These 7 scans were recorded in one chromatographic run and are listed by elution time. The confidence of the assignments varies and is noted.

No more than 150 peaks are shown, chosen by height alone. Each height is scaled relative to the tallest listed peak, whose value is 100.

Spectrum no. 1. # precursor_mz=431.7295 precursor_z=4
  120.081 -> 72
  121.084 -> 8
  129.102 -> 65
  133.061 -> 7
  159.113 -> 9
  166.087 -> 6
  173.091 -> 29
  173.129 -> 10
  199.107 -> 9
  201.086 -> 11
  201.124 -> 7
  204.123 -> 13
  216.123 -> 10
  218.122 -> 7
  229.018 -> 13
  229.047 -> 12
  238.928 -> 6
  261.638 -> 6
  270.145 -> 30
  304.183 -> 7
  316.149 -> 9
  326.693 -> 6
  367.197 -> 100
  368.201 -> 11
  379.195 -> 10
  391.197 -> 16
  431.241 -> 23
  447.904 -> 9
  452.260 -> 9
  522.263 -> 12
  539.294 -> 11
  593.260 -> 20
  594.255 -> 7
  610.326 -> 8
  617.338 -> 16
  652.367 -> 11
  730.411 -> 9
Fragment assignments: {"367.197": "y(4)", "120.081": "F immonium", "270.145": "y(3)", "173.091": "y(2)", "391.197": "int DFK", "522.263": "b(5)-17", "368.201": "y(4) iso1", "539.294": "b(5)", "379.195": "y(7)^2", "173.129": "int SL-28", "199.107": "b(2)-17", "452.260": "b(4)", "316.149": "int ISD", "121.084": "F immonium iso1", "610.326": "y(6)", "201.124": "int SL", "218.122": "b(4)-17^2", "261.638": "b(5)-17^2", "326.693": "b(6)^2"}
Likeliest peptide: KSVHSLISDFKDPPT[Dehydrated]A
P(correct): 0.85
Monoisotopic mass: 1722.8941 Da; Matched intensity: 59%; Protein: Syntaxin-binding protein 1 (STXBP1, P61764); Protein positions: 82-97; Precursor neutral mass: 1722.889 Da; Residues the ladder does not order: K1-H4, I7-D9, K11-D12, T15-A16

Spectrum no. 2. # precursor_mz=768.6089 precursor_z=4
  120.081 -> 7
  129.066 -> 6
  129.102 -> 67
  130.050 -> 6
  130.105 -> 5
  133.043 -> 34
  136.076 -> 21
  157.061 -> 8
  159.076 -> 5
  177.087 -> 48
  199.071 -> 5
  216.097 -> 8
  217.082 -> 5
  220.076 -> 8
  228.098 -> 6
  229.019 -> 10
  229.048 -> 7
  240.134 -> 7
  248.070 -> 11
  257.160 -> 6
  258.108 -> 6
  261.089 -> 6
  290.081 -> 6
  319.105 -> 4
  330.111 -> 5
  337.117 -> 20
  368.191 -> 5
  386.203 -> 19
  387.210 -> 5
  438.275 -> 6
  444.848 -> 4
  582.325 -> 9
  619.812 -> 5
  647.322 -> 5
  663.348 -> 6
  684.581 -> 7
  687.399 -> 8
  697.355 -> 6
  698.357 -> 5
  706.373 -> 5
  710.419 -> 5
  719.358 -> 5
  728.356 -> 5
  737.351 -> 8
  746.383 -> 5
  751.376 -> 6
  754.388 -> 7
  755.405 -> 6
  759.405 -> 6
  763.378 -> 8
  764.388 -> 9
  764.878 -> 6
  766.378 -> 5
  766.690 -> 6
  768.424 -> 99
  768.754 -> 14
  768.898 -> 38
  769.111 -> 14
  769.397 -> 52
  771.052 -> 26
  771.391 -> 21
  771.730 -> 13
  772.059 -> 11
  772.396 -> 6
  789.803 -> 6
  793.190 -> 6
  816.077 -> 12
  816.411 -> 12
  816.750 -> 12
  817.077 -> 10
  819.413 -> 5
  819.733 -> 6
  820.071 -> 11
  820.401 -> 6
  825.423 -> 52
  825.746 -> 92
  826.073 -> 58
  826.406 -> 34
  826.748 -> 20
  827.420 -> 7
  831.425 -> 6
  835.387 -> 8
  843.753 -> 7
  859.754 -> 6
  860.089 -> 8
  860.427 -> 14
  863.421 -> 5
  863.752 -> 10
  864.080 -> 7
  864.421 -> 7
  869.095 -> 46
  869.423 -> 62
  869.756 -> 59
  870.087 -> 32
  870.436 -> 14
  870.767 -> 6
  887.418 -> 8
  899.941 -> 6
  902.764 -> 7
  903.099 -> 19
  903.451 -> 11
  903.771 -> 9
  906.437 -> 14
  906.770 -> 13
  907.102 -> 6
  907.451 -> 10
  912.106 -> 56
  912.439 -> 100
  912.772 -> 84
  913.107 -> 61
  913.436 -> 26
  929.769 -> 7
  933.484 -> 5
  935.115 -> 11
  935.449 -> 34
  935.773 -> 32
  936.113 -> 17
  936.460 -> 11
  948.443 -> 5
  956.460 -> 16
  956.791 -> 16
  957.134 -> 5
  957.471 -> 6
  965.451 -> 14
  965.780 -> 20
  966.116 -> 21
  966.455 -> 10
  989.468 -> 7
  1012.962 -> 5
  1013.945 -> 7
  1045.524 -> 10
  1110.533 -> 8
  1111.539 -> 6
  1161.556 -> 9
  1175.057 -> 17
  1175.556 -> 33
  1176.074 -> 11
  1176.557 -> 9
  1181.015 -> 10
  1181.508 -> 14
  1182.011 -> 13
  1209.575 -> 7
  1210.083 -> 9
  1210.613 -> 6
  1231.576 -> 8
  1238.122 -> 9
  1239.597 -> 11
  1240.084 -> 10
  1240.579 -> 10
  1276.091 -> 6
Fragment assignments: {"912.439": "b(24)^3 iso1", "912.772": "b(24)^3 iso2", "869.423": "b(23)^3 iso1", "913.107": "b(24)^3 iso3", "869.756": "b(23)^3 iso2", "912.106": "b(24)^3", "825.423": "b(22)^3", "177.087": "y(2)", "869.095": "b(23)^3", "133.043": "C(cam) immonium", "870.087": "b(23)^3 iso3", "771.052": "b(21)^3", "136.076": "Y immonium", "771.391": "b(21)^3 iso1", "966.116": "b(25)^3 iso2", "965.780": "b(25)^3 iso1", "337.117": "y(3)", "386.203": "b(3)", "965.451": "b(25)^3", "1181.508": "y(21)^2 iso1", "1182.011": "y(21)^2 iso2", "771.730": "b(21)^3 iso2", "772.059": "b(21)^3 iso3", "1181.015": "y(21)^2", "966.455": "b(25)^3 iso3", "1045.524": "b(19)-17^2", "582.325": "b(5)", "120.081": "b(2)-18^2", "240.134": "b(2)-17", "697.355": "b(12)^2", "257.160": "b(2)", "710.419": "b(6)", "387.210": "b(3) iso1", "159.076": "y(2)-18", "368.191": "b(3)-18", "319.105": "y(3)-18"}
Likeliest peptide: KQEPVKPEEGRDMANRIGAFGYMEC[Carbamidomethyl]SA as its M+1 isotope
P(correct): 0.85
Monoisotopic mass: 3069.4107 Da; Matched intensity: 40%; Protein: Transforming protein RhoA (RHOA, P61586); Protein positions: 135-161; Precursor neutral mass: 3070.406 Da (M+1 peak); Residues the ladder does not order: K1-Q2, P4-V5, P7-D12, M13-G21, S26-A27

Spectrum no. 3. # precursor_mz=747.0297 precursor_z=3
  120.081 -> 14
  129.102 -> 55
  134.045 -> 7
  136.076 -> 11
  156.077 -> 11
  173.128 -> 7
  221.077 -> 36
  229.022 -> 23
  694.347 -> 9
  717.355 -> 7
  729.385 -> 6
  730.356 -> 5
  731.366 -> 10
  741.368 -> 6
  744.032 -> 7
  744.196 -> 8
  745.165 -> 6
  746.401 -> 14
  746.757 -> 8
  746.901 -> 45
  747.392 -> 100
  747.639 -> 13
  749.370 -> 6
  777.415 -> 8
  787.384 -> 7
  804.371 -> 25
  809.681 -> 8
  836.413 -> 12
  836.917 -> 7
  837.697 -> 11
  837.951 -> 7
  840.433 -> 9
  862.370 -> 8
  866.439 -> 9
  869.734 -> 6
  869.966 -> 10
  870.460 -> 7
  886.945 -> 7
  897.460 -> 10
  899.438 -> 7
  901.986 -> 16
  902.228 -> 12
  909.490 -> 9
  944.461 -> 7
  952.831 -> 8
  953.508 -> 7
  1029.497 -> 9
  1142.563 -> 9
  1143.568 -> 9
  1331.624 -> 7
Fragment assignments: {"221.077": "y(2)", "804.371": "b(8)", "120.081": "F immonium", "1142.563": "b(11)", "1029.497": "b(10)", "1143.568": "b(11) iso1", "134.045": "y(1)", "717.355": "b(7)", "944.461": "b(18)-17^2"}
Likeliest peptide: KDVEGSTSPQIGDKVEFSISD as its M+1 isotope
P(correct): 0.90
Monoisotopic mass: 2237.0699 Da; Matched intensity: 19%; Protein: Cold shock domain-containing protein E1 (CSDE1, O75534); Protein positions: 475-495; Precursor neutral mass: 2238.067 Da (M+1 peak); Residues the ladder does not order: K1-T7, P9-Q10, G12-I19

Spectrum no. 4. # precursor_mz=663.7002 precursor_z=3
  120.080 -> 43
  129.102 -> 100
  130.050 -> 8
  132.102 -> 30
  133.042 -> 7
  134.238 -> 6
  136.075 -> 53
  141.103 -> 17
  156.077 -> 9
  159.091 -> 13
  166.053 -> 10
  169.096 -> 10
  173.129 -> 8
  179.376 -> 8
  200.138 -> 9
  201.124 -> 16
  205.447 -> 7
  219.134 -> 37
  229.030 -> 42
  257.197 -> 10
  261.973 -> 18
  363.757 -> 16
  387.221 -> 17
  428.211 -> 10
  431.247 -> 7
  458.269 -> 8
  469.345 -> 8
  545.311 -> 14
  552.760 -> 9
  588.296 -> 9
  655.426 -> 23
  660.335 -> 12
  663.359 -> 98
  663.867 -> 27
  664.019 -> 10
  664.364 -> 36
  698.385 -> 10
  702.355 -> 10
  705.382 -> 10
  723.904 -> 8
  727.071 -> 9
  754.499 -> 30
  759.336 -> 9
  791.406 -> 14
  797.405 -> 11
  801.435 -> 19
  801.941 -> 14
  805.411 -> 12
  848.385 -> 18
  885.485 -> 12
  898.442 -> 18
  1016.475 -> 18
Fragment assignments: {"129.102": "b(2)^2", "120.080": "F immonium", "219.134": "y(2)", "132.102": "y(1)", "754.499": "b(6)", "655.426": "b(5)", "801.435": "b(14)^2", "141.103": "int PA-28", "387.221": "y(4)", "201.124": "y(2)-18", "801.941": "b(14)^2 iso1", "159.091": "W immonium", "885.485": "b(16)^2", "257.197": "b(2)", "428.211": "int PSDK", "169.096": "int PA", "702.355": "y(7)-18", "469.345": "b(4)"}
Likeliest peptide: KKLVWVPSDKSGFEPASL as its M+1 isotope
P(correct): 0.90
Monoisotopic mass: 1987.0779 Da; Matched intensity: 42%; Protein: Myosin-9 (MYH9, P35579); Protein positions: 29-46; Precursor neutral mass: 1988.079 Da (M+1 peak); Residues the ladder does not order: L3-V4, P7-E14, P15-A16

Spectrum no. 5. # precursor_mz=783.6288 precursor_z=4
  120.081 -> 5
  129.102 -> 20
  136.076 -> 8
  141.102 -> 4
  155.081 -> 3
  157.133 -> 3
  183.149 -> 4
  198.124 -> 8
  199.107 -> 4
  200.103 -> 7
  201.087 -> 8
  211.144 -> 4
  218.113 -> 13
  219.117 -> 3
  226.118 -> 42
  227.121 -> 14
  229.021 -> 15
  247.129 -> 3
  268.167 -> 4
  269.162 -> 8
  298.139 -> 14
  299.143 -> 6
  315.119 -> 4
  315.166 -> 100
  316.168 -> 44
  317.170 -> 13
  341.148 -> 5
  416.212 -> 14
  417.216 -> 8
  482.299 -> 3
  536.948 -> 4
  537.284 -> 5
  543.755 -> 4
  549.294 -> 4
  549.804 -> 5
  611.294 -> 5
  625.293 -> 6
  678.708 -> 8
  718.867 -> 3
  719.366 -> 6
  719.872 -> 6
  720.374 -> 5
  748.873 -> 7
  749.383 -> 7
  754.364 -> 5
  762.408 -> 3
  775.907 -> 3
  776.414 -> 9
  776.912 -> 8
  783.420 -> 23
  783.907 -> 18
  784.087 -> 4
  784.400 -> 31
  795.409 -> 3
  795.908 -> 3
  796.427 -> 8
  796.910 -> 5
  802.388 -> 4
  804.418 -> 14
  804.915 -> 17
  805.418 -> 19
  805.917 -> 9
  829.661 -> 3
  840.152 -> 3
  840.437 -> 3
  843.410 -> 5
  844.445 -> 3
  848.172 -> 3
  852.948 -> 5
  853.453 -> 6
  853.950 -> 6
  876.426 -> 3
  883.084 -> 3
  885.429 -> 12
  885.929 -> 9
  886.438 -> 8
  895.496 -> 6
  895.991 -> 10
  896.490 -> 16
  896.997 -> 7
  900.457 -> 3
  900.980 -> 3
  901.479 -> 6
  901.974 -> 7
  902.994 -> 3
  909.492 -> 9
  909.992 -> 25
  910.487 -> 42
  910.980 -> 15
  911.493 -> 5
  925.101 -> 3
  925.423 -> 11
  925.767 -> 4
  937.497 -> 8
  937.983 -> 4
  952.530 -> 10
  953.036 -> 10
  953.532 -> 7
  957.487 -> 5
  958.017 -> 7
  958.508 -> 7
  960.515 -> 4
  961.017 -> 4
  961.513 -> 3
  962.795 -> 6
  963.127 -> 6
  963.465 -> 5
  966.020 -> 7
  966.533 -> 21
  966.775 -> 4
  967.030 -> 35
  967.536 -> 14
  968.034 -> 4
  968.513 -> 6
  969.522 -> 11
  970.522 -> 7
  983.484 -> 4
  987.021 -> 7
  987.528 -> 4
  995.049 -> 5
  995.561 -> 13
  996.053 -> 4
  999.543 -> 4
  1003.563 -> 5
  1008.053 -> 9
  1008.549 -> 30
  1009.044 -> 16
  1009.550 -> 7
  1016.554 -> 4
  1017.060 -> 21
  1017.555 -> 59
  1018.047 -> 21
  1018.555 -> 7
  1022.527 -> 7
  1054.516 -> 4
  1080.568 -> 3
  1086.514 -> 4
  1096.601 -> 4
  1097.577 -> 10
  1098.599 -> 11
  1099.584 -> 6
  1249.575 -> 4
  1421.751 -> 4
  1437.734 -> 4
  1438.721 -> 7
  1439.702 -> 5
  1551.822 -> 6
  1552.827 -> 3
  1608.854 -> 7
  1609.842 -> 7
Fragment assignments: {"805.418": "y(15)^2", "885.429": "y(16)^2", "885.929": "y(16)^2 iso1", "805.917": "y(15)^2 iso1", "886.438": "y(16)^2 iso2", "136.076": "Y immonium", "269.162": "y(2)", "748.873": "y(14)^2", "625.293": "b(10)^2", "796.910": "y(15)-17^2", "537.284": "y(15)^3", "1086.514": "b(9)", "1249.575": "b(10)", "211.144": "b(2)-17", "1054.516": "y(10)", "983.484": "y(9)", "543.755": "b(9)^2", "900.457": "b(8)", "876.426": "y(16)-18^2"}
Likeliest peptide: KVDKNDEAE[Carbamidomethyl]YIC[Carbamidomethyl]IAENKAGEQDATIHL
P(correct): 0.15
Other candidates: KVDK[Carbamidomethyl]NDEAEYIC[Carbamidomethyl]IAENKAGEQDATIHL [0.05]; KVDKND[Carbamidomethyl]EAEYIC[Carbamidomethyl]IAENKAGEQDATIHL [0.05]; KVD[Carbamidomethyl]KNDEAEYIC[Carbamidomethyl]IAENKAGEQDATIHL [0.05]
Precursor neutral mass: 3130.486 Da

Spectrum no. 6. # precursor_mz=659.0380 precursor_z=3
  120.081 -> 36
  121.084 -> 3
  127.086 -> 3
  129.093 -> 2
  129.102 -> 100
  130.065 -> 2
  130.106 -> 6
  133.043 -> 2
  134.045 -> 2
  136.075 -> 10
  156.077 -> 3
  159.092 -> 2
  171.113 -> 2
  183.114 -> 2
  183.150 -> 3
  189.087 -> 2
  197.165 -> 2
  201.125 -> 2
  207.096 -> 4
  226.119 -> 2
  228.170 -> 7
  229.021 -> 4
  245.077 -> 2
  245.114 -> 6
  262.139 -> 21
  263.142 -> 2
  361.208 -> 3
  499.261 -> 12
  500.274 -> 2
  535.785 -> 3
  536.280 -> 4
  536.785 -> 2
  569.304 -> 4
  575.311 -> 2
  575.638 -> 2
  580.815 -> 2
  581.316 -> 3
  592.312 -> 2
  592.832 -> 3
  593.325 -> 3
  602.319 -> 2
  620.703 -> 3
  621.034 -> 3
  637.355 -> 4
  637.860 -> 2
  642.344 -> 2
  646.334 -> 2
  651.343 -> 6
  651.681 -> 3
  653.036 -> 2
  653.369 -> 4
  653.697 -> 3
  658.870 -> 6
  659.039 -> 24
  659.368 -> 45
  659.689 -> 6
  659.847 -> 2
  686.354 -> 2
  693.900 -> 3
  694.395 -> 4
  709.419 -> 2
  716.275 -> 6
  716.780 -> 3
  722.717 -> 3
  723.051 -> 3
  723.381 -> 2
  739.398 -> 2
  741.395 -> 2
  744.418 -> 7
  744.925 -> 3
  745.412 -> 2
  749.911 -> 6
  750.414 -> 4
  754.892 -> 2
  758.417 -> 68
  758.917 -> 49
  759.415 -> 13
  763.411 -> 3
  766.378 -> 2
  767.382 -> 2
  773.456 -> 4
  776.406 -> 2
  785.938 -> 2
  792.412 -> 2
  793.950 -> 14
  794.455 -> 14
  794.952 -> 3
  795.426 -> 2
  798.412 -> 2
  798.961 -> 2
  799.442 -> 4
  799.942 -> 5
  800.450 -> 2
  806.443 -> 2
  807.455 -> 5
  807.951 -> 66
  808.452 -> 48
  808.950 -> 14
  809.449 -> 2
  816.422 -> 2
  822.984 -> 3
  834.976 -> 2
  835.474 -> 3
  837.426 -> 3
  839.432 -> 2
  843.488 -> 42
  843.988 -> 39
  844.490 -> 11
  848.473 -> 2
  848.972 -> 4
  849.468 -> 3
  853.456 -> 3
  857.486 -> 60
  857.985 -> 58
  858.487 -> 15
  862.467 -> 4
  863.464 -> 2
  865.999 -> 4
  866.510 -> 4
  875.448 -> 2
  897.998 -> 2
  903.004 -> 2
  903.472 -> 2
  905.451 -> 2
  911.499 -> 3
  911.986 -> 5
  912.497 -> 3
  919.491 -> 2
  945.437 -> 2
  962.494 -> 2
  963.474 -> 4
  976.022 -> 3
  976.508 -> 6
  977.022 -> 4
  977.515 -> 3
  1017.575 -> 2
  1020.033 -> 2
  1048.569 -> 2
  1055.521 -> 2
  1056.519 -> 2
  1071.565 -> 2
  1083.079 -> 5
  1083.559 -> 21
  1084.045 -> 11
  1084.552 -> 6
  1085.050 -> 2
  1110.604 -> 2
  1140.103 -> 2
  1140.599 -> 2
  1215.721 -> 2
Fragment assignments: {"758.417": "b(13)^2", "807.951": "b(14)^2", "857.486": "b(15)^2", "857.985": "b(15)^2 iso1", "758.917": "b(13)^2 iso1", "808.452": "b(14)^2 iso1", "659.368": "precursor^3 iso1", "120.081": "F immonium", "659.039": "precursor^3", "262.139": "y(2)", "858.487": "b(15)^2 iso2", "808.950": "b(14)^2 iso2", "759.415": "b(13)^2 iso2", "499.261": "b(4)", "228.170": "int VK", "749.911": "b(13)-17^2", "245.114": "y(2)-17", "799.942": "b(14)-17^2 iso1", "653.369": "precursor-17^3", "799.442": "b(14)-17^2", "637.355": "b(11)^2", "750.414": "b(13)-17^2 iso1", "848.972": "b(15)-17^2", "121.084": "F immonium iso1", "361.208": "y(3)", "849.468": "b(15)-17^2 iso1", "127.086": "b(2)-17^2", "853.456": "y(15)^2", "693.900": "b(12)^2", "201.125": "int TV", "134.045": "y(1)", "653.036": "precursor-18^3", "580.815": "b(10)^2", "800.450": "b(14)-17^2 iso2", "809.449": "b(14)^2 iso3", "848.473": "b(15)-18^2", "646.334": "b(5)", "183.114": "int TV-18", "905.451": "b(8)", "263.142": "y(2) iso1", "189.087": "int ST", "637.860": "b(11)^2 iso1"}
Likeliest peptide: RLNDFASTVRILEVVKD
P(correct): 0.99
Monoisotopic mass: 1974.0898 Da; Matched intensity: 53%; Protein: Cytochrome c oxidase subunit 5A, mitochondrial (COX5A, P20674); Protein positions: 98-114; Precursor neutral mass: 1974.092 Da; Residues the ladder does not order: R1-L2, N3-D4, A6-T8, V9-R10

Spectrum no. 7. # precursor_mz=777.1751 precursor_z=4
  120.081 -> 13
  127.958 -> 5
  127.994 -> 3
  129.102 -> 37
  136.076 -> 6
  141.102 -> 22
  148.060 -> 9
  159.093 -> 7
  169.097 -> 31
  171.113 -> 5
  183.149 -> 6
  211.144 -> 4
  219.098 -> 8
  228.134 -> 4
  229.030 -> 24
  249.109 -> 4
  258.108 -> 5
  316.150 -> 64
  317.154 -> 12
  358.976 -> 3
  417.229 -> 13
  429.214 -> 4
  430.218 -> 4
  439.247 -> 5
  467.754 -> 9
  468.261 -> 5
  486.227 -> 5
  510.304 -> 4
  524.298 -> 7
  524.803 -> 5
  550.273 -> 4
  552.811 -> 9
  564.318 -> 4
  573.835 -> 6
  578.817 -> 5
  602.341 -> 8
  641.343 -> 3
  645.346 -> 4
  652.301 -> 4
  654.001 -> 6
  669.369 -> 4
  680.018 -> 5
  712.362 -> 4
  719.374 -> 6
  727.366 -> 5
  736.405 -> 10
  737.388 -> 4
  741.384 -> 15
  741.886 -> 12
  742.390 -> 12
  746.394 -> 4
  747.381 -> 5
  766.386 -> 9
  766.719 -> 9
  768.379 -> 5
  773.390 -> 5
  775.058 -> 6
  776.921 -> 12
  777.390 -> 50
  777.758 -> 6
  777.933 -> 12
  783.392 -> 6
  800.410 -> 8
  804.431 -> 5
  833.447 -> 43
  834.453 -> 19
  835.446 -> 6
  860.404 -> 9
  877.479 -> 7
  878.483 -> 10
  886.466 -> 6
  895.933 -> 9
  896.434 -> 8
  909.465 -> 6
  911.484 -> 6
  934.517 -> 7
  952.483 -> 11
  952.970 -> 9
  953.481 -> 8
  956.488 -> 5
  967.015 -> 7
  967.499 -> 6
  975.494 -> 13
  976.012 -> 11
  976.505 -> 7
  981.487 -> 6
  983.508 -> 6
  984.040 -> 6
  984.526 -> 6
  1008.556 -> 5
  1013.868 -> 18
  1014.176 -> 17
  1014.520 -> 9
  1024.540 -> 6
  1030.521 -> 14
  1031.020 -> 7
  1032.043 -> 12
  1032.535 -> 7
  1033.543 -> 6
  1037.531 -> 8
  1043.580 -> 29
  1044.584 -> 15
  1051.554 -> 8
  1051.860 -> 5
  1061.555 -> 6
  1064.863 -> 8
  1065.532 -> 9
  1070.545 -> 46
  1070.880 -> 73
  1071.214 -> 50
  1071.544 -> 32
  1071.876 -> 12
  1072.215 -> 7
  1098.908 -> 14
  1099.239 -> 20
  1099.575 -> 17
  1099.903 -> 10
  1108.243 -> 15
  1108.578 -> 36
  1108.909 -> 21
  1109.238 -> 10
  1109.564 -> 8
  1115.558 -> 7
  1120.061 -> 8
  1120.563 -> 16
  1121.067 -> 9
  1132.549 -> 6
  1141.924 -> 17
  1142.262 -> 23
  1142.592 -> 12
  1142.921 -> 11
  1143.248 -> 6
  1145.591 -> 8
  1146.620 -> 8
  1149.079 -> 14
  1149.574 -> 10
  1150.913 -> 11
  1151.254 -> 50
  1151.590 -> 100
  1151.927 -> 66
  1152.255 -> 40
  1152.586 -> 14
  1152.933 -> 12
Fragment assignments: {"833.447": "y(7)", "1043.580": "y(9)", "834.453": "y(7) iso1", "1044.584": "y(9) iso1", "120.081": "F immonium", "417.229": "y(7)^2", "975.494": "b(17)^2", "1032.043": "b(18)^2", "736.405": "y(6)", "984.040": "y(17)^2", "719.374": "y(6)-17", "909.465": "b(16)-18^2", "783.392": "b(7)", "486.227": "b(4)", "652.301": "b(6)-18"}
Likeliest peptide: KAND[Carbamidomethyl]PSLQEVNLNNIKNIPIPTLREFA
P(correct): 0.30
Other candidates: [Carbamidomethyl]-KANDPSLQEVNLNNIKNIPIPTLREFA [0.10]
Precursor neutral mass: 3104.671 Da

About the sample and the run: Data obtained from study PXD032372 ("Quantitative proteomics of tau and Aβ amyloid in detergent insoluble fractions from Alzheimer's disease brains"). The material is from Homo sapiens. Recorded for this sample: material: frontal cortex; clinical group: Alzheimer's disease. Protease: Lys-N. Fragment spectra were generated by HCD and measured on Orbitrap Eclipse.